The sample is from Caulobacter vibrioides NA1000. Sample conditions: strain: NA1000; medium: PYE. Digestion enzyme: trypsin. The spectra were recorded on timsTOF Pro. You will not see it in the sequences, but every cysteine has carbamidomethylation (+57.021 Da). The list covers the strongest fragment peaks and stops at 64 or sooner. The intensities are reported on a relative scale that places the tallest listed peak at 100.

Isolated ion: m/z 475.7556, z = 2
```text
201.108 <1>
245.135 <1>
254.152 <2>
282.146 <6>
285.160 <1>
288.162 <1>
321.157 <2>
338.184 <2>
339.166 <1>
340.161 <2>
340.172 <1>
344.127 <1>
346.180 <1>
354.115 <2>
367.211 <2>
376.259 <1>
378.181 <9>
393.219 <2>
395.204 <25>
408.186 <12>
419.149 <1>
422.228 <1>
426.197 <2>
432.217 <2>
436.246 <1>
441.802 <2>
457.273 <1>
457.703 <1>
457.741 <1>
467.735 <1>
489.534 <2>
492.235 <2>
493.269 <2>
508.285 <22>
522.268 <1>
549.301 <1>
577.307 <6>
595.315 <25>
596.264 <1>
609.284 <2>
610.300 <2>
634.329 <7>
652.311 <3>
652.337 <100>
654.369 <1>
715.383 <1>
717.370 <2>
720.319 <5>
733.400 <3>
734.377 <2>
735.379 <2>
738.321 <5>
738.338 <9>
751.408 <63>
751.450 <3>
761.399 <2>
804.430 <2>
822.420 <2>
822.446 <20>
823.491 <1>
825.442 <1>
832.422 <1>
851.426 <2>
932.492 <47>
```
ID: QAVGSLGYR (secure, 99%)
Chemical formula: C41H67N13O13 | Matched intensity: 68% | Bonds covered: 7 of 8 | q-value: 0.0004 | From protein: Alpha2 macroglobulin domain-containing extracellular protein (CCNA_03686, A0A0H3CDR9) | Residues: 1410-1418 | Taxon: Caulobacter vibrioides | Order not shown by the fragments: Y8-R9
Fragment ions:
282.146: b(3)-NH3
321.157: y(2)-NH3
338.184: y(2)
339.166: b(4)-NH3
367.211: y(7)-H2O 2+
378.181: y(3)-NH3
395.204: y(3)
426.197: b(5)-NH3
508.285: y(4)
577.307: y(5)-H2O
595.315: y(5)
634.329: y(6)-H2O
652.337: y(6)
733.400: y(7)-H2O
734.377: y(7)-NH3
751.408: y(7)
804.430: y(8)-H2O
822.446: y(8)